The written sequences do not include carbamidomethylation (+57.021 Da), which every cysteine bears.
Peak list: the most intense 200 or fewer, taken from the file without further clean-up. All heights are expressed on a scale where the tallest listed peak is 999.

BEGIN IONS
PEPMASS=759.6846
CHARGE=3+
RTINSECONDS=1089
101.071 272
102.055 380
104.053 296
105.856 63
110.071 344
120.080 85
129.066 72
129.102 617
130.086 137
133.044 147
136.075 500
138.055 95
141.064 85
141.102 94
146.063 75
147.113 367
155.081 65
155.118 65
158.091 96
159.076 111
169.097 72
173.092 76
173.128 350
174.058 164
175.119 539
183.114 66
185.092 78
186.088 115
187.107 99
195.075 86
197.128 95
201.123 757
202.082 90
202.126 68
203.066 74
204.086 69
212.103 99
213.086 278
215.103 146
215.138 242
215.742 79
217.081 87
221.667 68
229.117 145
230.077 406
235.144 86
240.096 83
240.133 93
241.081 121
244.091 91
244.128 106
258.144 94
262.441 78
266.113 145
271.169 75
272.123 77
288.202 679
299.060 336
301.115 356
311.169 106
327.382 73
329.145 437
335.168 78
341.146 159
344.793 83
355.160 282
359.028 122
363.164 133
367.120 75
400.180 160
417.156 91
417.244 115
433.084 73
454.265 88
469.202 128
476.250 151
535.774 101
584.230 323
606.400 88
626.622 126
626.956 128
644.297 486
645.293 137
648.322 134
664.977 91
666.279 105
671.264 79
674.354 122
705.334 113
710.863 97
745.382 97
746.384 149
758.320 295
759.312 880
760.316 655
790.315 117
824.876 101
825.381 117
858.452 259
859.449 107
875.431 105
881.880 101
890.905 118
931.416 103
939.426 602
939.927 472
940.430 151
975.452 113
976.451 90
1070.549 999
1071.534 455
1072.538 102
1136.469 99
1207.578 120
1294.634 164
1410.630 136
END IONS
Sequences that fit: {"VDNAPDQQN(+0.98)SHPDLAQEEIR": "strong, 90%", "VDNAPDQ(+0.98)QNSHPDLAQEEIR": "very weak, 5%", "VDNAPDQQ(+0.98)NSHPDLAQEEIR": "very weak, 5%"}
Same sequence; the site is what is uncertain.
Modified residues: deamidation on N9; Monoisotopic mass: 2276.0305 Da; Protein: Contactin-associated protein-like 2 (CNTNAP2, Q9UHC6); Residues: 1033-1052; Neutral mass: 2276.032 Da
Peak identities (top candidate): 175.12 y1 +R, 288.20 y2 +I, 417.24 y3 +E, 745.38 y6 +AQE, 1070.55 y9 +PDL, 535.77 y9^2, 1294.63 y11 +SH, 705.33 y12^2 +N(+0.98), 890.91 y15^2 +DQQ, 939.43 y16^2 +P, 215.10 b2 +VD, 329.15 b3 +N, 400.18 b4 +A, 158.09 y1-17, 824.88 y14-17^2, 187.11 a2, 301.12 int(DNA), 341.15 int(PDQ), 469.20 int(PDQQ), 584.23 int(PDQQN(+0.98)), 671.26 int(PDQQN(+0.98)S), 101.07 Q immonium, 102.06 E immonium, 110.07 H immonium, 825.38 y14-17^2 13C, 939.93 y16^2 13C, 940.43 y16^2 13C2

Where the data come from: Species of origin: Homo sapiens. Recorded for this sample: run type: fraction series; material: post-mortem brain tissue; clinical group: dementia; fraction: ERLIC fraction 18. Enzymatic digestion was performed using trypsin. Spectra were acquired by HCD fragmentation.